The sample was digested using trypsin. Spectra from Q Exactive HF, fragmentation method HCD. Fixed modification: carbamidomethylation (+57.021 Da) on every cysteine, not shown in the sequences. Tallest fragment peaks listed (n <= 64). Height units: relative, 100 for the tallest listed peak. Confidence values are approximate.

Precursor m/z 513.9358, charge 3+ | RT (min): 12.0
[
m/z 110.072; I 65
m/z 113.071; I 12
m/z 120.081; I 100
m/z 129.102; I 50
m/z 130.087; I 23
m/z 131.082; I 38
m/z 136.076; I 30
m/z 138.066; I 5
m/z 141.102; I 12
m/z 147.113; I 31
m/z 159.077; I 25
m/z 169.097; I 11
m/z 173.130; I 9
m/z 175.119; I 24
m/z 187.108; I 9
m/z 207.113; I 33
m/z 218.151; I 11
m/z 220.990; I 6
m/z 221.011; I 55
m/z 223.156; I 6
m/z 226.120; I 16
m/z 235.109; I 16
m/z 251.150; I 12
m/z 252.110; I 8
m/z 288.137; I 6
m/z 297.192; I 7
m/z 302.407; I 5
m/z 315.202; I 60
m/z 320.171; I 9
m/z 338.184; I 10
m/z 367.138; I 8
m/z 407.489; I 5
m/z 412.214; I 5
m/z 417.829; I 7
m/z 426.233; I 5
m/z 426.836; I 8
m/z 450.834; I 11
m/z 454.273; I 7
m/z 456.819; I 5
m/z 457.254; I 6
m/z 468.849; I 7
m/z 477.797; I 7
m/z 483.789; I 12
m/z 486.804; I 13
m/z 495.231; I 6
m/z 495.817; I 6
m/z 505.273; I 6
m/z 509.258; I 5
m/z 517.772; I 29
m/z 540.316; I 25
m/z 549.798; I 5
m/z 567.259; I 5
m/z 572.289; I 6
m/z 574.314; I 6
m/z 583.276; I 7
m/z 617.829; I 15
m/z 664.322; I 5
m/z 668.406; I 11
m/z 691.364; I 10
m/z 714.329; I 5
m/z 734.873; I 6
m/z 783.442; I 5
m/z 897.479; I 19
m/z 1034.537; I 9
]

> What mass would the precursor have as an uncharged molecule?
Mass (neutral) 1538.786 Da, computed as (m/z − 1.00728) × 3.

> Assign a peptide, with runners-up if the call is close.
ASFSLHNDKPQPAK
P(correct): 99%

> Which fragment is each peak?
120.081,immonium F
110.072,immonium H
315.202,y3
129.102,y1-H2O
131.082,a2
207.113,internal SF-CO
147.113,y1
517.772,y9++
159.077,b2
540.316,y5
130.087,y1-NH3
897.479,y8
226.120,internal PQ
235.109,internal SF
617.829,y11++
141.102,internal PA-CO
251.150,internal LH
218.151,y2
668.406,y6
169.097,internal PA
691.364,y12++
338.184,internal SLH
320.171,internal SLH-H2O
1034.537,y9
367.138,internal HND
252.110,internal HN
297.192,y3-H2O
495.231,internal HNDK
288.137,b3-H2O
574.314,y10++
734.873,y13++
223.156,internal LH-CO
426.233,y4-NH3
509.258,y9-NH3++
783.442,y7

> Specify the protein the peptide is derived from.
MAP-homologous protein 1 (MHP1, P43638), residues 308 to 321.

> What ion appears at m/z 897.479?
The signal at m/z 897.479 is annotated y8: the last 8 residues (NDKPQPAK), charge 1+.

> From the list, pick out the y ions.
y1, y2, y3, y5, y6, y7, y8, y9, y10, y11, y12 and y13.